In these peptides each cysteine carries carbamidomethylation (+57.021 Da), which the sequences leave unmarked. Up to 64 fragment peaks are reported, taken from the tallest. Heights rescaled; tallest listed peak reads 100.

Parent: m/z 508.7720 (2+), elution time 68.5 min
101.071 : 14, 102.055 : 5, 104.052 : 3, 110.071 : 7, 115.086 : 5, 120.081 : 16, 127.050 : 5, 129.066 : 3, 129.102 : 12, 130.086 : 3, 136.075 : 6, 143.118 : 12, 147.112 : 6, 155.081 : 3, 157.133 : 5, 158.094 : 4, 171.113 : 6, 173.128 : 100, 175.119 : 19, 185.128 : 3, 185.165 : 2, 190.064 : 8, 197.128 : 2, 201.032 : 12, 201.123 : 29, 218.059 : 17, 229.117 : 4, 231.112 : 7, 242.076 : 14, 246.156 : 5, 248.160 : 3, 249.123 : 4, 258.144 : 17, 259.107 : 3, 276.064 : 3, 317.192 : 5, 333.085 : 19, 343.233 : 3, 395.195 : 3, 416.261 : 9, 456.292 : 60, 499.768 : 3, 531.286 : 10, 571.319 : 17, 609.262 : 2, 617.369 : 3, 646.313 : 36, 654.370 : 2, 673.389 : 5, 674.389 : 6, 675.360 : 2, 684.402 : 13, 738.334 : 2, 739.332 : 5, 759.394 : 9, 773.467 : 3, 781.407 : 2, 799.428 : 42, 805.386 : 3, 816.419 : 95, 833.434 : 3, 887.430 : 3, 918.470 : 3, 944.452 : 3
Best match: SLGLDDVAAR (confidence 99%)
Calculated mass: 1015.5298 Da
Observed mass: 1015.529 Da
Order taken from the database: S1-L2
Fragment annotation:
101.071 : 14 <n/a>, 102.055 : 5 <n/a>, 104.052 : 3 <n/a>, 110.071 : 7 <n/a>, 115.086 : 5 <n/a>, 120.081 : 16 <n/a>, 127.050 : 5 <n/a>, 129.066 : 3 <n/a>, 129.102 : 12 <n/a>, 130.086 : 3 <n/a>, 136.075 : 6 <n/a>, 143.118 : 12 <internal LG-CO>, 147.112 : 6 <n/a>, 155.081 : 3 <n/a>, 157.133 : 5 <n/a>, 158.094 : 4 <y_1-NH3>, 171.113 : 6 <internal LG>, 173.128 : 100 <a_2>, 175.119 : 19 <y_1>, 185.128 : 3 <n/a>, 185.165 : 2 <n/a>, 190.064 : 8 <n/a>, 197.128 : 2 <n/a>, 201.032 : 12 <n/a>, 201.123 : 29 <b_2>, 218.059 : 17 <n/a>, 229.117 : 4 <internal LD>, 231.112 : 7 <n/a>, 242.076 : 14 <n/a>, 246.156 : 5 <y_2>, 248.160 : 3 <n/a>, 249.123 : 4 <n/a>, 258.144 : 17 <b_3>, 259.107 : 3 <n/a>, 276.064 : 3 <n/a>, 317.192 : 5 <y_3>, 333.085 : 19 <n/a>, 343.233 : 3 <n/a>, 395.195 : 3 <n/a>, 416.261 : 9 <y_4>, 456.292 : 60 <n/a>, 499.768 : 3 <parent-H2O++>, 531.286 : 10 <y_5>, 571.319 : 17 <n/a>, 609.262 : 2 <n/a>, 617.369 : 3 <n/a>, 646.313 : 36 <y_6>, 654.370 : 2 <n/a>, 673.389 : 5 <n/a>, 674.389 : 6 <n/a>, 675.360 : 2 <n/a>, 684.402 : 13 <n/a>, 738.334 : 2 <n/a>, 739.332 : 5 <n/a>, 759.394 : 9 <y_7>, 773.467 : 3 <n/a>, 781.407 : 2 <n/a>, 799.428 : 42 <n/a>, 805.386 : 3 <n/a>, 816.419 : 95 <y_8>, 833.434 : 3 <n/a>, 887.430 : 3 <n/a>, 918.470 : 3 <n/a>, 944.452 : 3 <n/a>
Further peaks fit a co-eluting peptide: GCDLDPLAR [z=2] - b_2 218.059, b_3 333.085, y_4 456.292, y_5 571.319, y_6 684.402, y_7 799.428

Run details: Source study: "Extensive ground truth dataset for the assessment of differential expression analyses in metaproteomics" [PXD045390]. Digestion protease: trypsin. MS/MS on Orbitrap Exploris 480, fragmentation by HCD.